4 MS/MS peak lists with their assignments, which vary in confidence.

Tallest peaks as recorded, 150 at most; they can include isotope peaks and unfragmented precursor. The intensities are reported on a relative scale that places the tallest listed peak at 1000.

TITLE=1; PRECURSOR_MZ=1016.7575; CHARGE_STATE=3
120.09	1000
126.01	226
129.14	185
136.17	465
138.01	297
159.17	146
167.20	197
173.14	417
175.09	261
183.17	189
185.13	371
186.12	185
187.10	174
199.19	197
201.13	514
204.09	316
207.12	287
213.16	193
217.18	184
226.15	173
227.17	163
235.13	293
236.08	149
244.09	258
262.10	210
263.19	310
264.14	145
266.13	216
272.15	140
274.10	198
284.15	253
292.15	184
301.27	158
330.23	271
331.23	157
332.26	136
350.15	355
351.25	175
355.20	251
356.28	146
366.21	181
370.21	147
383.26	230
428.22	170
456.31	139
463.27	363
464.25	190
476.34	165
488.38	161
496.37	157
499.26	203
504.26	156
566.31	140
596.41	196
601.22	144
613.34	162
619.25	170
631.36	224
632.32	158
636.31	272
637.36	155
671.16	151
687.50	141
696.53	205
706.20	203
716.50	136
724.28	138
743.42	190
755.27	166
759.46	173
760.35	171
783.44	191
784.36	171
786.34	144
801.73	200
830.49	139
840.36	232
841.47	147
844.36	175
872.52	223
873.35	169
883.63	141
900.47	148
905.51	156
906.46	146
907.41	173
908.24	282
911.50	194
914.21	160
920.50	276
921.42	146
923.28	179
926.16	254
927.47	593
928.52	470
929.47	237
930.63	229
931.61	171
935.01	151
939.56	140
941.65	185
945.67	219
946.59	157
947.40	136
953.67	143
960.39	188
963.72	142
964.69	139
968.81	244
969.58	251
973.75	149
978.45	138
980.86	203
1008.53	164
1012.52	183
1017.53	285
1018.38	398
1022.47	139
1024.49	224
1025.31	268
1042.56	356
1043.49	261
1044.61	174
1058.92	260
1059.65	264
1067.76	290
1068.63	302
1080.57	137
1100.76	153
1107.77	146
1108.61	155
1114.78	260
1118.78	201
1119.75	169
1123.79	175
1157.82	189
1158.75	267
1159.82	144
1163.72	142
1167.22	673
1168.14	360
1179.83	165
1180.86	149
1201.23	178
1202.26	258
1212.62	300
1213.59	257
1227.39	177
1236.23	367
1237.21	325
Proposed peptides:
  LSFDSS(ph)PTSSTDGHSSYGLDSGFC(cam)TISR (50%)
  LSFDSSPTS(ph)STDGHSSYGLDSGFC(cam)TISR (10%)
  LSFDSSPTSS(ph)TDGHSSYGLDSGFC(cam)TISR (10%)
  LSFDSSPT(ph)SSTDGHSSYGLDSGFC(cam)TISR (10%)
Localization is not certain.
Annotation (best match): 120.09 Imm-F, 927.47 y8, 201.13 b2, 136.17 Imm-Y, 173.14 a2, 463.27 b4, 1042.56 y9, 1212.62 y11, 636.31 y5, 330.23 b3-H2O, 175.09 y1, 1043.49 y9 iso1, 1213.59 y11 iso1, 840.36 y7, 872.52 y16^2+, 262.10 y2, 783.44 y6, 183.17 b2-H2O, 1012.52 b20-H3PO4^2+, 476.34 y4, 841.47 y7 iso1

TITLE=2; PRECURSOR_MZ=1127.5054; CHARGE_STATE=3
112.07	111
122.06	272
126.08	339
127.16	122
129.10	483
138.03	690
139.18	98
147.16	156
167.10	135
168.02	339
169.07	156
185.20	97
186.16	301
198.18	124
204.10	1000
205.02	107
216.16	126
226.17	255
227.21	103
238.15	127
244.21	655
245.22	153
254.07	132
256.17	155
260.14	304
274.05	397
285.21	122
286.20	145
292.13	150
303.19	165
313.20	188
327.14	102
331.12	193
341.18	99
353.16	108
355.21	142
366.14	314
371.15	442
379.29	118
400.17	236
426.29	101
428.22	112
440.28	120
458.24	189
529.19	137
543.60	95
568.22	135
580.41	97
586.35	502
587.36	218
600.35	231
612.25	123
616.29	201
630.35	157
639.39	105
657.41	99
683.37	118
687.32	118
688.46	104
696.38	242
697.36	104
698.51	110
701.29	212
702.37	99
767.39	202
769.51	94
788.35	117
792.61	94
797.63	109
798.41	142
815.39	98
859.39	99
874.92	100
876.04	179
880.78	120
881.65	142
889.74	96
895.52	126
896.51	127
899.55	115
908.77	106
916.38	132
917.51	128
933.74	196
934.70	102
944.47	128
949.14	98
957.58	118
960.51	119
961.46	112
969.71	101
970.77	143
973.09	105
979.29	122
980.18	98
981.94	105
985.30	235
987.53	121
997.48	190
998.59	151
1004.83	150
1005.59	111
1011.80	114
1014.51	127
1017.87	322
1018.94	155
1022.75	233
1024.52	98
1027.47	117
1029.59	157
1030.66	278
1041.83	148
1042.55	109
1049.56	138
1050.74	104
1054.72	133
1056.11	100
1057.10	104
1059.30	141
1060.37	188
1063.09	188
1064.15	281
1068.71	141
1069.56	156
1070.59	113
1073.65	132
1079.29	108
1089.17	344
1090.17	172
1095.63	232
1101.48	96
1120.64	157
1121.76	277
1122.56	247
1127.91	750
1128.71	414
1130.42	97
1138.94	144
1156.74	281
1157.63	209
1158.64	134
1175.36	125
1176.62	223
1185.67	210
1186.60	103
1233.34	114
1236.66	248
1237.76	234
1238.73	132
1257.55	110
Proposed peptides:
  SDGAPASDSKPGSSEAAPSSKETPAATEAPSST(ph)PK (50%)
  SDGAPASDSKPGSSEAAPSSKETPAATEAPS(ph)STPK (25%)
  SDGAPASDSKPGSSEAAPSSKETPAATEAPSS(ph)TPK (20%)
Localization is not certain.
Annotation (best match): 244.21 y2, 586.35 b7, 129.10 y1-H2O, 1017.87 y31^3+, 260.14 b3, 1236.66 y12, 696.38 y6, 1237.76 y12 iso1, 1022.75 b22^2+, 587.36 b7 iso1, 701.29 b8, 767.39 y7, 933.74 y18^2+, 331.12 b4, 997.48 y9, 313.20 b4-H2O, 147.16 y1, 998.59 y9 iso1, 916.38 b10, 896.51 y8, 683.37 b8-H2O, 788.35 b9, 899.55 y9-H3PO4, 1233.34 y25^2+, 428.22 b5, 697.36 y6 iso1, 702.37 b8 iso1

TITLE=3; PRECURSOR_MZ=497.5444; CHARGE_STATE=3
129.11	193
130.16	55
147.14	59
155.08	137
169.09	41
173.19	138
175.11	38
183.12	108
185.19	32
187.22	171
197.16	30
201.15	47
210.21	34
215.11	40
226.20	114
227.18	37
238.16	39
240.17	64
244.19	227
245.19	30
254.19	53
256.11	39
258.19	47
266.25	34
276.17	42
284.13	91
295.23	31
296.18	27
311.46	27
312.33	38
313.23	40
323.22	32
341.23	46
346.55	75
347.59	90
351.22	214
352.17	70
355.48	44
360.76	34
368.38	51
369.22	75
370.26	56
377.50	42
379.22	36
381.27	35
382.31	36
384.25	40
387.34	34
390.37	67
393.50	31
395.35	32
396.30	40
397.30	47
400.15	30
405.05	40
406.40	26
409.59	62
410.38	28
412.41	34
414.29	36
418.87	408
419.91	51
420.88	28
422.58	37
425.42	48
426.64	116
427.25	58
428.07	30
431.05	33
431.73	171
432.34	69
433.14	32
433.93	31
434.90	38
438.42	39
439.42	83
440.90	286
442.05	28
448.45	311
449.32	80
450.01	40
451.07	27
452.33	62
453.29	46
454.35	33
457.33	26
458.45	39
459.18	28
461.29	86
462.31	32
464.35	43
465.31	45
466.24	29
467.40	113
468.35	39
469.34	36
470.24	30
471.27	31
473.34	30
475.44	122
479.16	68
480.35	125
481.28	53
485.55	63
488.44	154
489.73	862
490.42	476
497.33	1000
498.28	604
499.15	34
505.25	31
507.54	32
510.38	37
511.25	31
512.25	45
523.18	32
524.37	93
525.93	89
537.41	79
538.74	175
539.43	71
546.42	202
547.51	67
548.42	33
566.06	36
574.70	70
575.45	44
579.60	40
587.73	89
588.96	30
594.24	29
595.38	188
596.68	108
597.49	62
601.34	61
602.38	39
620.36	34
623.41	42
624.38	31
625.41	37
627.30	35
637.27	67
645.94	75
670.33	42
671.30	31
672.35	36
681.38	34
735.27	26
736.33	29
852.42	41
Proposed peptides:
  EATLGS(ph)PKDTS(ph)PK (85%)
  EATLGS(ph)PKDT(ph)SPK (15%)
Localization is not certain.
Annotation (best match): 490.42 b9^2+, 244.19 y2, 546.42 y10-H3PO4^2+, 129.11 y1-H2O, 595.38 y10^2+, 538.74 y9^2+, 173.19 a2, 426.64 y7^2+, 226.20 y2-H2O, 183.12 b2-H2O, 284.13 b3-H2O, 461.29 y8-H3PO4^2+, 645.94 y11^2+, 147.14 y1, 201.15 b2, 512.25 y4, 852.42 y7, 313.23 y3-H3PO4, 627.30 y5, 736.33 b7

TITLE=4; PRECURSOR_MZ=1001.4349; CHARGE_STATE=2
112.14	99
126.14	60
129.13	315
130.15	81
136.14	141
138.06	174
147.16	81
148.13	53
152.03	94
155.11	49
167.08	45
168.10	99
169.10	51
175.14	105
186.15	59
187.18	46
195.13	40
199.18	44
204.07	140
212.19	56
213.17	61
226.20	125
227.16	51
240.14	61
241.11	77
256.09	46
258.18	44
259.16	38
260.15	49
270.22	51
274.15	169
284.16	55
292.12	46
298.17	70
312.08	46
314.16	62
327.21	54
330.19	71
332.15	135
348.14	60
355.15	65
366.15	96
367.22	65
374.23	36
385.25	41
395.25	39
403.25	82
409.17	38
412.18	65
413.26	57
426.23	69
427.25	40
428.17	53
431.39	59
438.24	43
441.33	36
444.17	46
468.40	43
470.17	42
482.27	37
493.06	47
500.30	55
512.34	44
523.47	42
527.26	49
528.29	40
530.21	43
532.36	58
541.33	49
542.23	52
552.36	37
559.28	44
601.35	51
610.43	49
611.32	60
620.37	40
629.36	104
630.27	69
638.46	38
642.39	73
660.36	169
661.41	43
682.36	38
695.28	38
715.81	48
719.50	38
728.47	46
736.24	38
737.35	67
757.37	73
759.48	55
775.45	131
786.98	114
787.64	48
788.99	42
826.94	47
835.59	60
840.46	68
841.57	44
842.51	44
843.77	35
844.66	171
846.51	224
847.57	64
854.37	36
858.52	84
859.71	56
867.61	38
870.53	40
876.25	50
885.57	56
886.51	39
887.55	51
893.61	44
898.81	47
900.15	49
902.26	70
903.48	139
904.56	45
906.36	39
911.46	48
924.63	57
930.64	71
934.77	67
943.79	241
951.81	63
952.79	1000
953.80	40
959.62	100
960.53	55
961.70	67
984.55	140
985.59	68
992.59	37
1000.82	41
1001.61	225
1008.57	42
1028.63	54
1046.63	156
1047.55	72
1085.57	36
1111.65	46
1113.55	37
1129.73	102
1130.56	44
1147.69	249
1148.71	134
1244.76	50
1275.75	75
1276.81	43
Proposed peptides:
  TDDVS(ph)EKTSLADQEEVR (95%)
Annotation: 952.79 precursor-H3PO4^2+, 1147.69 y10, 846.51 y7, 844.66 y15-H3PO4^2+, 660.36 y5, 274.15 y2, 1046.63 y9, 332.15 b3, 1148.71 y10 iso1, 775.45 y6, 175.14 y1, 629.36 b6-H3PO4, 1129.73 b11-H3PO4 or y10-H2O, 959.62 y8, 858.52 b8-H3PO4, 403.25 y3 or a4, 1275.75 y11, 1047.55 y9 iso1, 847.57 y7 iso1, 314.16 b3-H2O, 431.39 b4, 532.36 y4, 859.71 b8-H3PO4 iso1, 960.53 y8 iso1, 500.30 b5-H3PO4, 1028.63 y9-H2O, 1244.76 b12-H3PO4, 199.18 b2-H2O, 661.41 y5 iso1, 1276.81 y11 iso1

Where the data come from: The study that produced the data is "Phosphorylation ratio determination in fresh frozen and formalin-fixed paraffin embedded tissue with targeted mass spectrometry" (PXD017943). The sample originates from Homo sapiens. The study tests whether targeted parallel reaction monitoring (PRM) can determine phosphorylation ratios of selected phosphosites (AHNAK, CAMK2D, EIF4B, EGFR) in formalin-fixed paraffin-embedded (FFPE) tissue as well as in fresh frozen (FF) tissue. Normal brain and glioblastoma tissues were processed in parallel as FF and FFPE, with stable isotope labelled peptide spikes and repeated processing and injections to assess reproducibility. Tissue sections lysed in Rapigest (FFPE after xylene/ethanol deparaffinisation, 90°C), reduced, alkylated, trypsin digested, spiked with SIL peptides, C18 desalted and Fe-NTA enriched on AssayMAP Bravo; PRM on Orbitrap Fusion Lumos. These spectra were measured on Orbitrap Fusion Lumos. Low-resolution MS/MS; allow 0.5 m/z on fragment masses.